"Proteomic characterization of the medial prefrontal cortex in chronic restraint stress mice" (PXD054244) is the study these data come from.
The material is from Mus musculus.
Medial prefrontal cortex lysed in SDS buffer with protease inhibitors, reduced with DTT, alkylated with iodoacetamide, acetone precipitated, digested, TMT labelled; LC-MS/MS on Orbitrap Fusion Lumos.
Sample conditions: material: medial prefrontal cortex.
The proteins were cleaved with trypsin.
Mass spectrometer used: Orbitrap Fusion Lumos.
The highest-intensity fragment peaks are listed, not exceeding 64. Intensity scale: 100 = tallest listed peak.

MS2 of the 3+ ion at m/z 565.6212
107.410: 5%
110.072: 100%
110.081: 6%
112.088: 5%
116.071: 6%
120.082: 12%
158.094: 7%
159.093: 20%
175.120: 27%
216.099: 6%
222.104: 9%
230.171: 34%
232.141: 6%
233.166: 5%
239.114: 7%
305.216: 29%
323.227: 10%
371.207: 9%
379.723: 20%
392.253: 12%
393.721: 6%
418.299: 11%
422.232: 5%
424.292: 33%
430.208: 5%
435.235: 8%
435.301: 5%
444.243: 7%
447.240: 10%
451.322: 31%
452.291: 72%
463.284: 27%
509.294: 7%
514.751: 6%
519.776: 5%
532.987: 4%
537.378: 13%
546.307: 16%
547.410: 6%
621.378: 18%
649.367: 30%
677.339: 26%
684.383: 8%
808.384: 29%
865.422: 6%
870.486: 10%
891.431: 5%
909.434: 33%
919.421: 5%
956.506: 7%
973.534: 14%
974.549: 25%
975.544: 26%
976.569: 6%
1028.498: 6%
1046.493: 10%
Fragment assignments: 110.072 imm(H), 909.434 y8+, 649.367 b3+, 808.384 y7+, 305.216 whole tag, 175.120 y1+, 463.284 b2+, 677.339 y6+, 159.093 imm(W), 621.378 a3+, 546.307 y5+, 392.253 b1+, 447.240 y4+, 1046.493 y9+, 435.235 b5-H2O++, 239.114 internal HT, 444.243 b5++, 158.094 y1-NH3+, 393.721 b4++, 216.099 internal SQ, 1028.498 y9-H2O+, 514.751 y9-H2O++, 232.141 y2+, 430.208 y4-NH3+, 891.431 y8-H2O+, 112.088 imm(R-NH3)
Best match: [+304.2071]-SAWHTMMVSQGR - confident
Modified residues: a TMTpro tag on the N-terminus
Molecular formula: C66[13C]7H116N20[15N]2O20S2
Calculated mass: 1693.8353 Da
Bond coverage: 10 of 11
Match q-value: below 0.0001
Protein: Disks large-associated protein 3 (Dlgap3, Q6PFD5)
Residues: 328-339
Organism: Mus musculus
Residues the ladder does not order: S9-Q10